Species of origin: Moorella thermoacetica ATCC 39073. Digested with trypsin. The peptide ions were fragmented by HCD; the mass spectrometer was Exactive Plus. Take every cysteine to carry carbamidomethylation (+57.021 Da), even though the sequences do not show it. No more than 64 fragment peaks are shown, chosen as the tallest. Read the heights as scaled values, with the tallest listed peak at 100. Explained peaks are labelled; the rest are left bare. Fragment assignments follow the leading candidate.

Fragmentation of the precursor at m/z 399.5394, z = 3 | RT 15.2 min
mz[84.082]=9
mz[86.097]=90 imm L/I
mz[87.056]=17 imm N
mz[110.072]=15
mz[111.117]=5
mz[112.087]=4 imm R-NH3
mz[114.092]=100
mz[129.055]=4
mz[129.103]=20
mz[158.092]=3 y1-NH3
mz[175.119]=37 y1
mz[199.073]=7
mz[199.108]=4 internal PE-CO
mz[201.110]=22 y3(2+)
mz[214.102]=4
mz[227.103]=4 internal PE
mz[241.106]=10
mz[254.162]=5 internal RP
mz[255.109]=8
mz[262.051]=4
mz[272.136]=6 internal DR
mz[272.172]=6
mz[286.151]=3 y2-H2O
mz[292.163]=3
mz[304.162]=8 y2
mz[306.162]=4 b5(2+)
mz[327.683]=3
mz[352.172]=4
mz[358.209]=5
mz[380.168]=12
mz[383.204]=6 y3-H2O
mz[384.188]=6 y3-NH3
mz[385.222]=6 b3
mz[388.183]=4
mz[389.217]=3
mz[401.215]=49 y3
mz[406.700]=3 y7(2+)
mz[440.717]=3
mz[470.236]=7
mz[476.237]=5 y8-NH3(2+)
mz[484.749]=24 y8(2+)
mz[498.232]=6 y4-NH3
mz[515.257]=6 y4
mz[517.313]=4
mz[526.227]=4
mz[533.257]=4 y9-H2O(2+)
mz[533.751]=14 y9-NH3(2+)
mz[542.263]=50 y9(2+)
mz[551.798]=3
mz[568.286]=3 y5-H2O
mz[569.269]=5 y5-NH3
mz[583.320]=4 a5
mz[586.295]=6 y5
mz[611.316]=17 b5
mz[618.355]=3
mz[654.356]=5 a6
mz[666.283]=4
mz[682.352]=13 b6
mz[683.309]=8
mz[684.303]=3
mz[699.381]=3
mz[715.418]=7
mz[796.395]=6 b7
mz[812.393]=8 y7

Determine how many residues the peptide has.
10 residues long.

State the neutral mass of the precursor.
1195.596 Da, found by subtracting 1.00728 from the m/z and multiplying the difference by 3.

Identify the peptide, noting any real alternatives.
IDRPEANPER, probability 0.99

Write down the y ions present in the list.
y1, y2, y3, y4, y5, y7, y8 and y9.

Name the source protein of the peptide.
Translation initiation factor IF-2 (infB, Q2RJM5), residues 514 to 523 (not unique: other genes encoding it, 1).